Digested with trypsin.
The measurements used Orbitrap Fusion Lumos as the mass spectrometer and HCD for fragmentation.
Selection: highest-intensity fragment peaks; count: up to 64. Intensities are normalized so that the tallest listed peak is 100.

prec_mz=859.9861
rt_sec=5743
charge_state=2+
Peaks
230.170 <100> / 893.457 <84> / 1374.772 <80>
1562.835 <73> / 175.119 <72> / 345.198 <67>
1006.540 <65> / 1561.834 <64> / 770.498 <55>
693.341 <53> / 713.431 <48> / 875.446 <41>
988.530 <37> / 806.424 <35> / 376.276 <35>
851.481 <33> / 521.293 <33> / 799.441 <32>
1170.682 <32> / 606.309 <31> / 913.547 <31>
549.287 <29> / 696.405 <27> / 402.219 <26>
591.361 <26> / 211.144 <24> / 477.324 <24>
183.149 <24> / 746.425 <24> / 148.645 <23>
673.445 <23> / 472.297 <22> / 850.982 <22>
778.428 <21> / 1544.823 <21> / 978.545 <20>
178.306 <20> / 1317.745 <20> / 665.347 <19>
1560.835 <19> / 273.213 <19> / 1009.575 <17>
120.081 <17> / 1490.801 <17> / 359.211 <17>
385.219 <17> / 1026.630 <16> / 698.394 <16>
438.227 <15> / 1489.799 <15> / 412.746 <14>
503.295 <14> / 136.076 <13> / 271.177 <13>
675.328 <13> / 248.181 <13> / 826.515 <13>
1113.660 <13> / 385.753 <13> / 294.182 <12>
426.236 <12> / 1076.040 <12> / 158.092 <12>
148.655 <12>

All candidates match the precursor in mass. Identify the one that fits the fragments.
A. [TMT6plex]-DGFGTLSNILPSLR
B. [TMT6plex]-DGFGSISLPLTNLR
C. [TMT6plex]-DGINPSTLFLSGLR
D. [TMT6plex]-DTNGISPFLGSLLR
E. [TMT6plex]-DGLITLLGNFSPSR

[TMT6plex]-DGFGSISLPLTNLR, candidate B.

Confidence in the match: near certain
Fragment ions:
| m/z | ion |
|---|---|
| 120.081 | immonium F |
| 158.092 | y1-NH3 |
| 175.119 | y1 |
| 183.149 | LP-CO internal |
| 211.144 | LP internal |
| 230.170 | cleaved tag |
| 271.177 | y2-NH3 |
| 345.198 | b1 |
| 385.219 | y3-NH3 |
| 402.219 | b2 |
| 426.236 | PLTN internal |
| 503.295 | y4 |
| 521.293 | a3 |
| 549.287 | b3 |
| 606.309 | b4 |
| 665.347 | a5 |
| 675.328 | b5-H2O |
| 693.341 | b5 |
| 696.405 | y6-NH3 |
| 713.431 | y6 |
| 778.428 | a6 |
| 806.424 | b6 |
| 826.515 | y7 |
| 850.982 | precursor-H2O(2+) |
| 851.481 | precursor-NH3(2+) |
| 875.446 | b7-H2O |
| 893.457 | b7 |
| 913.547 | y8 |
| 978.545 | a8 |
| 988.530 | b8-H2O |
| 1006.540 | b8 |
| 1026.630 | y9 |
| 1113.660 | y10 |
| 1170.682 | y11 |
| 1374.772 | y13 |